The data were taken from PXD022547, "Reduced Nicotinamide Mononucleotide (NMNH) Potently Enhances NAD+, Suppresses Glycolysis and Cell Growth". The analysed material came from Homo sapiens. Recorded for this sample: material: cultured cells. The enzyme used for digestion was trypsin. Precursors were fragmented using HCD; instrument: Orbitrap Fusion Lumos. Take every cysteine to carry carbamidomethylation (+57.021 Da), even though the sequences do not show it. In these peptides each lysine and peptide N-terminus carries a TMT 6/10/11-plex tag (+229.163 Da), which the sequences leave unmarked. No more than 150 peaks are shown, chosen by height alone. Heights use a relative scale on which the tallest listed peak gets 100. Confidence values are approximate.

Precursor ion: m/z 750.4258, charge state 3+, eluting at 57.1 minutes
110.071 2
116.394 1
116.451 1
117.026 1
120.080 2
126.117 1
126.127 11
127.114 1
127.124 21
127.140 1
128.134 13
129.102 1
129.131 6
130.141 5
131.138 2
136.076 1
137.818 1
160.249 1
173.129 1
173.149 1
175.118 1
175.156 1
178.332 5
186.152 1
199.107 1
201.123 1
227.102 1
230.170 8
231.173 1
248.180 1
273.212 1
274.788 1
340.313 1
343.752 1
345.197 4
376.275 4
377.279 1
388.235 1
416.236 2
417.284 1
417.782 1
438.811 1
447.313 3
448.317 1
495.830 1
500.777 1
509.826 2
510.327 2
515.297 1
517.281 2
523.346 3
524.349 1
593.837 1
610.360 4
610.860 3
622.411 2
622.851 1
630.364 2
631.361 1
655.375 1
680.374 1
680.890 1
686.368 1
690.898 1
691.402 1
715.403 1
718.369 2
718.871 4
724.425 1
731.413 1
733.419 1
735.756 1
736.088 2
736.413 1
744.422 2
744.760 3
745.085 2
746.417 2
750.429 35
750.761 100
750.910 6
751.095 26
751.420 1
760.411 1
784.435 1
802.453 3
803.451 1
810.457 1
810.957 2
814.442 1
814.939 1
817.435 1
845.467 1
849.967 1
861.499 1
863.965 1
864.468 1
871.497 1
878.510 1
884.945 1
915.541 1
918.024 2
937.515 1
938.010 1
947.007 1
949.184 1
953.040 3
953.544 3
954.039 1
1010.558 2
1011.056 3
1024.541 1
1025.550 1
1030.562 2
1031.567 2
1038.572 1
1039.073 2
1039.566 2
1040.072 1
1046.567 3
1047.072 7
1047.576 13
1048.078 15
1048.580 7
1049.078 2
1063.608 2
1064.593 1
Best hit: DATLTALDRGQQQVFK
Estimated confidence: secure, 99%
Calculated monoisotopic mass: 2248.2581 Da; Precursor error: -1.1 ppm; Taxon: Homo sapiens; Measured neutral mass: 2248.256 Da
Matched peaks: {"750.429": "parent+++", "127.124": "reporter", "128.134": "reporter", "126.127": "reporter", "230.170": "intact tag", "129.131": "reporter", "130.141": "reporter", "610.360": "y8++", "376.275": "y1+", "345.197": "b1+", "953.544": "y15++ M+1", "523.346": "y2+", "1046.567": "y7-NH3+", "744.760": "parent-H2O+++ M+1", "802.453": "b6+", "610.860": "y8++ M+1", "953.040": "y15++", "1030.562": "b8+", "622.411": "y3+", "744.422": "parent-H2O+++", "517.281": "b3+", "131.138": "reporter", "1031.567": "b8+ M+1", "120.080": "imm. F", "630.364": "b4+", "416.236": "b2+", "810.957": "y12++ M+1", "1063.608": "y7+", "814.939": "b13++ M+1", "954.039": "y15++ M+2", "731.413": "b5+", "864.468": "b14++ M+1", "814.442": "b13++", "863.965": "b14++", "810.457": "y12++", "524.349": "y2+ M+1", "593.837": "b9++", "915.541": "b7+", "938.010": "b15++ M+1", "784.435": "b6-H2O+", "803.451": "b6+ M+1", "388.235": "a2+", "715.403": "y10-H2O++", "231.173": "intact tag M+1", "861.499": "y5-NH3+", "724.425": "y10++", "937.515": "b15++", "686.368": "b11++", "377.279": "y1+ M+1", "126.117": "reporter"}